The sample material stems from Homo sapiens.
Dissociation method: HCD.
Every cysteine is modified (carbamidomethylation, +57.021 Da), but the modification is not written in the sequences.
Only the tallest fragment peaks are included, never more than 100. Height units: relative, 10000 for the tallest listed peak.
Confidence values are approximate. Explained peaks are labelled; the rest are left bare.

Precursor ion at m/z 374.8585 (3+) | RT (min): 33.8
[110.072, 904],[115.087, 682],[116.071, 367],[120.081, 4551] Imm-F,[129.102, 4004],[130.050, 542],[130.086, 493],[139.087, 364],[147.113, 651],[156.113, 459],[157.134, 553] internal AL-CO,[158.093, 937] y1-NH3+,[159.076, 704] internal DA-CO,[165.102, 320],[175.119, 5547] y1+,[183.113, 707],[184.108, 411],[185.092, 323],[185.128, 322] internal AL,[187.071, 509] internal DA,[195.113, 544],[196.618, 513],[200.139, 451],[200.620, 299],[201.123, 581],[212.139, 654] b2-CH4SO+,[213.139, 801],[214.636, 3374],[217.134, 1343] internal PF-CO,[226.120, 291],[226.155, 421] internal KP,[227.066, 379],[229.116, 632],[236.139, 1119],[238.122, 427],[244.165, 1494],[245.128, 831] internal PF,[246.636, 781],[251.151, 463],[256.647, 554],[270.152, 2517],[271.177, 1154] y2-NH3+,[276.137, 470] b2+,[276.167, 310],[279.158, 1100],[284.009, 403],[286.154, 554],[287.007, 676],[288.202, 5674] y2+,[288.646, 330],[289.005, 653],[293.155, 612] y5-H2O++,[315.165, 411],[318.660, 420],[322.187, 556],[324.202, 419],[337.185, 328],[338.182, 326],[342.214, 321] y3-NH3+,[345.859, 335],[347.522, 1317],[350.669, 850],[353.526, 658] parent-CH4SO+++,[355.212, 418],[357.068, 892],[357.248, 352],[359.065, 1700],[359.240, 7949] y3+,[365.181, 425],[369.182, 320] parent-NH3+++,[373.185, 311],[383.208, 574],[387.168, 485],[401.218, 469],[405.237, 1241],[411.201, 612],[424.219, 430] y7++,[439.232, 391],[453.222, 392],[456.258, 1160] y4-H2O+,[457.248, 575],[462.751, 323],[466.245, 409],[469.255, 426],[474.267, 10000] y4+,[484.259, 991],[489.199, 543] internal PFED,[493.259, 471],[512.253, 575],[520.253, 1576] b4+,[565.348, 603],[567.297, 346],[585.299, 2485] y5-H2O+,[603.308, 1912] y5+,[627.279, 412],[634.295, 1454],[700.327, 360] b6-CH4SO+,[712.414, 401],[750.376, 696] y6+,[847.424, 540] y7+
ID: M(+15.99)KPFEDALR
Estimated probability: 0.99
Elemental formula: C49H79N13O15S
Share of listed intensity explained: 52%
Source protein: SHC-transforming protein 1 (SHC1, P29353)
Protein positions: 461-469
Species: Homo sapiens
Order not fixed by the main ion series: M1-K2